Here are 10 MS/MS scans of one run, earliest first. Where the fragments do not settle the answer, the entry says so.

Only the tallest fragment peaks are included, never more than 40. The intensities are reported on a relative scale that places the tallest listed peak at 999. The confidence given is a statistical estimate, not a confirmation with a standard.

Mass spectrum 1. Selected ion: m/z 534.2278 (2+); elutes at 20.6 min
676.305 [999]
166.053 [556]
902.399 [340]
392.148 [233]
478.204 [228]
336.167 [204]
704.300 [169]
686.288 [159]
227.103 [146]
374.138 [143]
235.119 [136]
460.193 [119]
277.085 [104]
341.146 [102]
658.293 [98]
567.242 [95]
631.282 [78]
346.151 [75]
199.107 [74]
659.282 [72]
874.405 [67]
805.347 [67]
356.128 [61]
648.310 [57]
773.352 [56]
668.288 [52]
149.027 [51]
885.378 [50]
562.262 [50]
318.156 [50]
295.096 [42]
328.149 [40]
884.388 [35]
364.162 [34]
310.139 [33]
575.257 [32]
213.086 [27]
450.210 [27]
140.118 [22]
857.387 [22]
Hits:
* TPHPENPEM(ox) 0.99
Mods: oxidation on M9 | Intensity explained: 85% | From protein: PRELI domain containing protein 3A (PRELID3A, Q96N28) | Species: Homo sapiens
Assignments: b6 676.31, y1 166.05, b8 902.40, y3 392.15, internal HPEN 478.20, b3 336.17, internal PE 227.10, y3-H2O 374.14, internal PH 235.12, y2-H2O 277.09, internal PEN 341.15, b6-H2O 658.29, internal PENPE 567.24, internal HPE-H2O 346.15, b2 199.11, b6-NH3 659.28, a8 874.41, y7-CH4SO 805.35, a6 648.31, b7 773.35, y6-CH4SO 668.29, b8-NH3 885.38, b5 562.26, b3-H2O 318.16, y2 295.10, y3-CH4SO 328.15, b8-H2O 884.39, internal HPE 364.16, internal PHPEN 575.26

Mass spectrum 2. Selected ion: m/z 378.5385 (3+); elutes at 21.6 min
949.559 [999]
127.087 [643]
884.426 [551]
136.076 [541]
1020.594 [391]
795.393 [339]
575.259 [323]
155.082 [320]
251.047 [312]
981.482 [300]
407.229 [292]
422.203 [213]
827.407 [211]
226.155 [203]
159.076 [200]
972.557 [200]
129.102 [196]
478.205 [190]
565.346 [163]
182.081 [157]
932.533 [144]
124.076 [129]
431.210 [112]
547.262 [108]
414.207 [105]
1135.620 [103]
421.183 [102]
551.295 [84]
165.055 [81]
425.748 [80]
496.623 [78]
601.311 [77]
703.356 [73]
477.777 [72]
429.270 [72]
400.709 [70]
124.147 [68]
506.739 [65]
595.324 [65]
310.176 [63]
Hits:
* QPIAEERKY 0.90
Mods: none | Intensity explained: 14% | From protein: Ciliogenesis and planar polarity effector 1 (CPLANE1, Q9H799) | Species: Homo sapiens
Assignments: Y immonium 136.08, y6 795.39, y1 182.08, y4 595.32, y2 310.18
Likely co-fragmented peptide: GPPGPEGHPKY (3+), giving b2 155.08, y3 407.23, y5 601.31, y7 827.41, y8 884.43, y9 981.48

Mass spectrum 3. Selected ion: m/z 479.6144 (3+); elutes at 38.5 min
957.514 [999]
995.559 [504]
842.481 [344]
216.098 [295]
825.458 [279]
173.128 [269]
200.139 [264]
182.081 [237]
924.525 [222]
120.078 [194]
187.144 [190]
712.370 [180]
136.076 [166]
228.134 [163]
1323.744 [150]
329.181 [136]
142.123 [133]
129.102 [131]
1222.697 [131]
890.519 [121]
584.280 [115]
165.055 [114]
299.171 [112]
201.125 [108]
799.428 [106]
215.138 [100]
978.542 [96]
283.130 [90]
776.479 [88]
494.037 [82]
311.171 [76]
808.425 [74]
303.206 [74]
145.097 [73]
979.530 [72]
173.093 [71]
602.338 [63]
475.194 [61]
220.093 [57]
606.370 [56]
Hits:
* LTNIAVLKHNLNS 0.99
Mods: none | Intensity explained: 36% | From protein: HLA class II histocompatibility antigen, DQ alpha 1 chain (HLA-DQA1, P01909) | Species: Homo sapiens
Assignments: y9 995.56, y7 825.46, y8 924.53, a2 187.14, y6 712.37, y12 1323.74, b3 329.18, y11 1222.70, y5 584.28, internal NIA 299.17, b2 215.14, y9-NH3 978.54, b3-H2O 311.17, y7-NH3 808.43, y2 220.09

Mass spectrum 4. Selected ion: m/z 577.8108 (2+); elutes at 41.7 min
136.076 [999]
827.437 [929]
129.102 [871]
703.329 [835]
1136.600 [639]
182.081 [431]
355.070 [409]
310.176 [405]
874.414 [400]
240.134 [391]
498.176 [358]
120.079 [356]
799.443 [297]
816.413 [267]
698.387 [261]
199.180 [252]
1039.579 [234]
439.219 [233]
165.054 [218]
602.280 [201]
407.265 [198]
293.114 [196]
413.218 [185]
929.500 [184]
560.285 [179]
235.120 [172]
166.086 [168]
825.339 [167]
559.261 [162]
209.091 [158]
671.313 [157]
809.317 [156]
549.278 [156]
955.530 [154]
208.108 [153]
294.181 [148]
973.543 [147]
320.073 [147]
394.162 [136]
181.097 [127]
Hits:
* QPLITYEKY 0.99
Mods: none | Intensity explained: 46% | From protein: Ferric-chelate reductase 1 (FRRS1, Q6ZNA5) | Species: Homo sapiens
Assignments: Y immonium 136.08, b7-H2O 827.44, y5 703.33, y1 182.08, y2 310.18, y6 816.41, b6-H2O 698.39, y3 439.22, y4 602.28, internal YE 293.11, y7 929.50, b2-NH3 209.09, b8-H2O 955.53, b2-H2O 208.11, b8 973.54, internal TYE 394.16

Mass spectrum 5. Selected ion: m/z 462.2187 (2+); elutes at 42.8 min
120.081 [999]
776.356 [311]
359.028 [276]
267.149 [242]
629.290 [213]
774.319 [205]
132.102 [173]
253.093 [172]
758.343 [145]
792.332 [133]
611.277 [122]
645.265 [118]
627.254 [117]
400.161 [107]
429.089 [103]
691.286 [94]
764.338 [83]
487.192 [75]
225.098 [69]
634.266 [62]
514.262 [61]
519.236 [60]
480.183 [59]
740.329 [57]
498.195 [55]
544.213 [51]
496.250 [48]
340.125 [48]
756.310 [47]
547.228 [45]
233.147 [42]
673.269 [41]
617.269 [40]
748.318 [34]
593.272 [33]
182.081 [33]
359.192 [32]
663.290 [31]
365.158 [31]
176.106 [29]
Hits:
* FFDHSGTL 0.99
Mods: none | Intensity explained: 77% | From protein: Signal peptidase complex subunit 2 (SPCS2, Q15005) | Species: Homo sapiens
Assignments: F immonium 120.08, y7 776.36, a2 267.15, y6 629.29, b7-H2O 774.32, y1 132.10, internal DH 253.09, y7-H2O 758.34, b7 792.33, y6-H2O 611.28, internal FDH 400.16, b6 691.29, a7 764.34, internal FDHS 487.19, internal HS 225.10, b5 634.27, y5 514.26, a4 519.24, y5-H2O 496.25, internal DHS 340.13, b4 547.23, y2 233.15, b6-H2O 673.27, y4-H2O 359.19, a6 663.29

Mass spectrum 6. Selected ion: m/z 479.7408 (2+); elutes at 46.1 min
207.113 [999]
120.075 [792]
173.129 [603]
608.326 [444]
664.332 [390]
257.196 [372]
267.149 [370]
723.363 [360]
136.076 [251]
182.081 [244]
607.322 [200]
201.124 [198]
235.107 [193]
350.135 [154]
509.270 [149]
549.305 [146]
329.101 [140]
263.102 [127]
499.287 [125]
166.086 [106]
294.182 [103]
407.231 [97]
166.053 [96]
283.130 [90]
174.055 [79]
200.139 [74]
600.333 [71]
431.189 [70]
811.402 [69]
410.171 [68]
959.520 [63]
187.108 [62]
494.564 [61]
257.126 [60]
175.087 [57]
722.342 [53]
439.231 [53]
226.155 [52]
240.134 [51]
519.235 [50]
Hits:
* FFDAAKLM(ox) 0.90
Mods: oxidation on M8 | Intensity explained: 17% | From protein: WD repeat-containing protein 35 (WDR35, Q9P2L0) | Species: Homo sapiens
Assignments: y6 664.33, a2 267.15, y5 549.31, y3 407.23, y1 166.05, y6-CH4SO 600.33, y7 811.40, b3 410.17

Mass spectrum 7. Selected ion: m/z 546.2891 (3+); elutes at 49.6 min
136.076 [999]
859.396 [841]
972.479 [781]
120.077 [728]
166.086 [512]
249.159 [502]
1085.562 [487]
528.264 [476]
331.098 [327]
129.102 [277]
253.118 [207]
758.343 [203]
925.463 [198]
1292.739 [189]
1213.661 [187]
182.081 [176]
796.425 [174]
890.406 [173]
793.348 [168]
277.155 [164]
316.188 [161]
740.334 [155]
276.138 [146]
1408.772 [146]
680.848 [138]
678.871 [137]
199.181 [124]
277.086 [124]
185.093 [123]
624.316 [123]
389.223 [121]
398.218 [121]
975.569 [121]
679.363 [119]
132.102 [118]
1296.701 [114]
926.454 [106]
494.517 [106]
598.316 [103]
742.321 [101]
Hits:
* YLM(ox)KILTERGYSF 0.99
Mods: oxidation on M3 | Intensity explained: 54%
Assignments: Y immonium 136.08, y7 859.40, y8 972.48, y1 166.09, a2 249.16, y9 1085.56, y2 253.12, y6 758.34, y10 1213.66, b2 277.16, y6-H2O 740.33, internal M(ox)K 276.14, y11(2+) 680.85, internal LM(ox)K 389.22, y11-CH4SO 1296.70

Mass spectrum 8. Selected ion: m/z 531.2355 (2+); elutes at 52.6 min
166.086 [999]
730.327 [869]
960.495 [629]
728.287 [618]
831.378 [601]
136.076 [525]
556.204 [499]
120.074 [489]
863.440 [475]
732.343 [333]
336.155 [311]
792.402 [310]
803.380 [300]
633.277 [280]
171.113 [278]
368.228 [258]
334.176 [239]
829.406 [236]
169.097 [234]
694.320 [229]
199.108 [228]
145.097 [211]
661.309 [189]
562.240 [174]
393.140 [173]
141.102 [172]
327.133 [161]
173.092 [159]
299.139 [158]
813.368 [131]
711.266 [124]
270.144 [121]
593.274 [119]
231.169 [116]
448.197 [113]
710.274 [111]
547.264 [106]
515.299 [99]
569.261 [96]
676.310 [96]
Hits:
* TAYYNDPAF 0.70
* another sequence or form 0.30
Assignments: y1 166.09, b6 728.29, Y immonium 136.08, internal YYND 556.20, b3 336.16, y3 334.18, a2 145.10, internal YND 393.14, b2 173.09, b6-NH3 711.27, b6-H2O 710.27
Likely co-fragmented peptide: TPANYFHVL (2+), giving b2 199.11, y2 231.17, b3 270.14, y3 368.23, y4 515.30, b6 694.32, y6 792.40, b7 831.38, y7 863.44, y8 960.50

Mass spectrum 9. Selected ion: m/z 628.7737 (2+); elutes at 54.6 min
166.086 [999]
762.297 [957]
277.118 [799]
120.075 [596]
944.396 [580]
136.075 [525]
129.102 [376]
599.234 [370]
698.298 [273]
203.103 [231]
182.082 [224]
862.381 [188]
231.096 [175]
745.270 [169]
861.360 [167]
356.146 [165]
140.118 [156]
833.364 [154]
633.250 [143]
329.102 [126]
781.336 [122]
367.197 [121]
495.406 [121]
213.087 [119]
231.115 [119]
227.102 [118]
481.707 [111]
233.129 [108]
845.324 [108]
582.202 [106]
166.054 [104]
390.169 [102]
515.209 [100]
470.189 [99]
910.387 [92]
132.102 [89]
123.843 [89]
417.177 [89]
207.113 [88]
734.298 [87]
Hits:
* YPEENEVTEF 0.95
Mods: none | Intensity explained: 67% | From protein: E3 ubiquitin-protein ligase UBR4 (UBR4, Q5T4S7) | Species: Homo sapiens
Assignments: y1 166.09, b6 762.30, y2-H2O 277.12, b8-H2O 944.40, Y immonium 136.08, internal PEENE 599.23, internal PEENEV 698.30, internal TE-CO 203.10, internal TE 231.10, b6-NH3 745.27, b7 861.36, internal PEE 356.15, a7 833.36, b5 633.25, internal TE-H2O 213.09, internal PE 227.10, a2 233.13, b3 390.17, internal PEEN 470.19, a6 734.30

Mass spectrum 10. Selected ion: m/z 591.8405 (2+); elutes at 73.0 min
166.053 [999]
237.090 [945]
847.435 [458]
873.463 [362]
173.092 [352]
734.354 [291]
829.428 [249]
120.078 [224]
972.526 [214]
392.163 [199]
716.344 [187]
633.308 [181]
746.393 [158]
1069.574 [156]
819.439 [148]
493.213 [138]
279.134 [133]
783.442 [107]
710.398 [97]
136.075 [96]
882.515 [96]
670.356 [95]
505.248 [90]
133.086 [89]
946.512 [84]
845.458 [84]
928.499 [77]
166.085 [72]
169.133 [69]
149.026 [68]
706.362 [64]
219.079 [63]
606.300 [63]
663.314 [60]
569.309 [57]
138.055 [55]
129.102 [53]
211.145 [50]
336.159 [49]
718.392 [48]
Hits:
* LPVYFQIRF 0.95
Mods: none | Intensity explained: 18% | From protein: Conserved oligomeric Golgi complex subunit 2 (COG2, Q14746) | Species: Homo sapiens
Assignments: y6 873.46, F immonium 120.08, y7 972.53, y8 1069.57, y5 710.40, Y immonium 136.08, y1 166.09, b2 211.15

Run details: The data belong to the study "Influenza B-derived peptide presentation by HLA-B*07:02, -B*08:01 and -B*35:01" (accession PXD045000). The sample under study is from Homo sapiens. Sample details: strain: C1R.B*35:01; material: B-lymphoblastoid cells; genotype: transfected with HLA-B*35:01; treatment: uninfected; extract: HLA class I peptides immunopurified with W6/32 antibody; fraction: pool 7. Undigested sample; no protease applied. The mass spectrometer used for acquisition was Q Exactive.